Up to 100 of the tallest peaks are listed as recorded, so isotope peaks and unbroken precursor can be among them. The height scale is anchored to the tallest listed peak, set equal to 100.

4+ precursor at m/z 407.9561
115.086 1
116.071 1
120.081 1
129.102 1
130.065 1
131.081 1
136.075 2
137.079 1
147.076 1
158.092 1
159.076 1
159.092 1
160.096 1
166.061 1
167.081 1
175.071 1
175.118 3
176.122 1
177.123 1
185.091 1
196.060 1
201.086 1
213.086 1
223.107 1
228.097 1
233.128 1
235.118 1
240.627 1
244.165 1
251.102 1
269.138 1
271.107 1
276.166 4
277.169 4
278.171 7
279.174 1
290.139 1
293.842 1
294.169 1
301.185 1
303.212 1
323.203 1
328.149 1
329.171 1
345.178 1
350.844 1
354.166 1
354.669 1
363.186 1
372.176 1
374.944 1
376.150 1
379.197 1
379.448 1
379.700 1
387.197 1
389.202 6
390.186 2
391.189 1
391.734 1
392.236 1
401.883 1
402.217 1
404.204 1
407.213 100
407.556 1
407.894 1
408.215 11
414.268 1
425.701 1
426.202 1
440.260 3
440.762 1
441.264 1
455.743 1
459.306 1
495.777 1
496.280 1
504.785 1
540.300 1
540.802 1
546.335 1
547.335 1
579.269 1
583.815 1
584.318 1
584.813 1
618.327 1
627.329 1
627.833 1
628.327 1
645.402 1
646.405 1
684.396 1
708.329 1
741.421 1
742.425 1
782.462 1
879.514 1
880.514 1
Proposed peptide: DPYSSAEPHVSGVKR
Estimated probability: 0.99
PTMs: none; Elemental formula: C70H109N21O24; Monoisotopic mass: 1627.7954 Da; Mass error: -0.1 ppm; Matched intensity: 14%; Source protein: Transcription intermediary factor 1-beta (TRIM28, Q13263); Protein's organism: Homo sapiens; Precursor neutral mass: 1627.795 Da
Ions assigned: imm Y (136.08), imm Y 13C (137.08), y1-NH3 (158.09), y1 (175.12), a2 (185.09), b2 (213.09), y8(3+) (293.84), y2 (303.21), y6(2+) (323.20), b3 (376.15), y14(4+) (379.20), y14(4+) 13C (379.45), y14(4+) 13C2 (379.70), y7(2+) (391.73), y7(2+) 13C (392.24), y8(2+) (440.26), y8(2+) 13C (440.76), y8(2+) 13C2 (441.26), y4 (459.31), y9-H2O(2+) (495.78), y9-H2O(2+) 13C (496.28), y9(2+) (504.79), y10(2+) (540.30), y10(2+) 13C (540.80), y5 (546.34), y5 13C (547.34), y11(2+) (583.82), y11(2+) 13C (584.32), y12-H2O(2+) (618.33), y12(2+) (627.33), y12(2+) 13C (627.83), y6 (645.40), y6 13C (646.41), y7 (782.46), y8 (879.51), y8 13C (880.51)

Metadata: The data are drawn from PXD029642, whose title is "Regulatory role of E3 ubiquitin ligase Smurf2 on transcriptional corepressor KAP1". The material is from Homo sapiens. The sample: strain: HEK293T; material: cells; genotype: FLAG-KAP1 overexpression. Protease: trypsin. Mass spectrometer Q Exactive, fragmentation HCD.